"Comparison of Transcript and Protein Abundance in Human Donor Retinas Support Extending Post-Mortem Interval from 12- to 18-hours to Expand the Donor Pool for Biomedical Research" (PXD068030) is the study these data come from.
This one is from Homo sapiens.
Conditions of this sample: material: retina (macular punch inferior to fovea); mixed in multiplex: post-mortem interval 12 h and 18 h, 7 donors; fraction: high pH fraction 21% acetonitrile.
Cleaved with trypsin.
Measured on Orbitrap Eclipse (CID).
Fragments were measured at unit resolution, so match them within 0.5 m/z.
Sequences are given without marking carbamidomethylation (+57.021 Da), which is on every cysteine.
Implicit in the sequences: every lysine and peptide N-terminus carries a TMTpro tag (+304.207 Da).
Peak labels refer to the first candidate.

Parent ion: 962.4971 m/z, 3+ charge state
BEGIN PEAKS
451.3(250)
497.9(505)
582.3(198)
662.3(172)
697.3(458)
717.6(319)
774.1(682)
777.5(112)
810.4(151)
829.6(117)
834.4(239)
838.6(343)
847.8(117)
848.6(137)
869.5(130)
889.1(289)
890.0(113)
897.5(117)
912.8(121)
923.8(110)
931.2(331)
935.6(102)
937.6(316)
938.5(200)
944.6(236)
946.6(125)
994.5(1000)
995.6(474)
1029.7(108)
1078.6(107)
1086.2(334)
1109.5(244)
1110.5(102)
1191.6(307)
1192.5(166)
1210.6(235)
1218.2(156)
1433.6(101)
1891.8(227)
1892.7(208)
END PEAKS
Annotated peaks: y1 451.3 | y2 582.3 | y3 697.3 | y4 810.4 | y5 897.5 | y6 994.5 | y6^2+ 497.9 | y7 1109.5 | y8 1210.6 | y12^2+ 847.8 | b3 662.3 | b4 777.5 | b5 834.4 | b7 1078.6 | b8 1191.6 | b10 1433.6 | b10^2+ 717.6 | b11^2+ 774.1 | b12^2+ 838.6 | b13^2+ 889.1 | b14 1891.8 | b14^2+ 946.6 | b19^2+ 1218.2 | b12-H2O^2+ 829.6 | b14-H2O^2+ 937.6 | b16-H2O^2+ 1029.7 | b17-H2O^2+ 1086.2 | y6 isotope 995.6 | y7 isotope 1110.5 | b14 isotope 1892.7
Candidates:
  EDLN(deam)GPFLNQLETDPSLDMK (0.98)
Modified residues: deamidation on N4
Formula: C114[13C]14H203N25[15N]4O43S
Calculated mass: 2884.4661 Da
Precursor mass error: +1.2 ppm
Cleavages seen: 15 of 19
Protein match: Serine/arginine repetitive matrix protein 2 (SRRM2, Q9UQ35)
Residues: 1353-1372
Taxon: Homo sapiens
Measured neutral mass: 2884.469 Da